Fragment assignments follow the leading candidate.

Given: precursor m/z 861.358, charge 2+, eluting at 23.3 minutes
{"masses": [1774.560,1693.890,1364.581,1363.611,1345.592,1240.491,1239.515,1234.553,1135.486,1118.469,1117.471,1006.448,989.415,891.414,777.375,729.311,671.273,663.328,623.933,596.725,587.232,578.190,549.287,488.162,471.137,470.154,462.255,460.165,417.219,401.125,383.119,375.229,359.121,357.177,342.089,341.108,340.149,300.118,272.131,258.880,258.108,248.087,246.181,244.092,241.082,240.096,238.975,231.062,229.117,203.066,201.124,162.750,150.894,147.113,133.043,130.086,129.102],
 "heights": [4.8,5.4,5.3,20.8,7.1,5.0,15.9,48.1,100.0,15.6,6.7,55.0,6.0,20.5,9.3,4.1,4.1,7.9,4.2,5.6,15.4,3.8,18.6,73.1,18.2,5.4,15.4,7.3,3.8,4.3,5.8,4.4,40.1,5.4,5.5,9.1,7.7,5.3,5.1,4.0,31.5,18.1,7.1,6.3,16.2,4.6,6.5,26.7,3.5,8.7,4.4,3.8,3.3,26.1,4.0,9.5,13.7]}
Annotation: 147.113: y1; 246.181: y2; 375.229: y3; 462.255: y4; 549.287: y5; 663.328: y6; 777.375: y7; 891.414: y8; 1006.448: y9; 1135.486: y10; 1234.553: y11; 1363.611: y12; 231.062: b2; 359.121: b3; 488.162: b4; 587.232: b5; 129.102: y1-H2O; 130.086: y1-NH3; 989.415: y9-NH3; 1117.471: y10-H2O; 1118.469: y10-NH3; 1345.592: y12-H2O; 341.108: b3-H2O; 342.089: b3-NH3; 470.154: b4-H2O; 471.137: b4-NH3; 203.066: a2; 460.165: a4; 201.124: int(EV-CO); 229.117: int(EV); 240.096: int(QE-H2O); 244.092: int(DQ); 258.108: int(QE); 357.177: int(QEV)
ID: DDQEVEDNNNSSEVK
Chance of being right: 0.99
Could also be: none
Mods: none; Formula: C66H104N20O34; Calculated monoisotopic mass: 1720.7024 Da; Intensity explained: 82%; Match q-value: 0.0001; From protein: 4-alpha-glucanotransferase (GL50803_008978, A0A644F3Y1); Residues: 380-394

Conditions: The analysed material came from Giardia lamblia ATCC 50803. Recorded for this sample: material: trophozoite cells; medium: TYI-S-33; strain: WB-C6; genotype: parental, metronidazole sensitive. The peptides result from digestion with trypsin. MS instrument: Q Exactive Plus | fragmentation: HCD.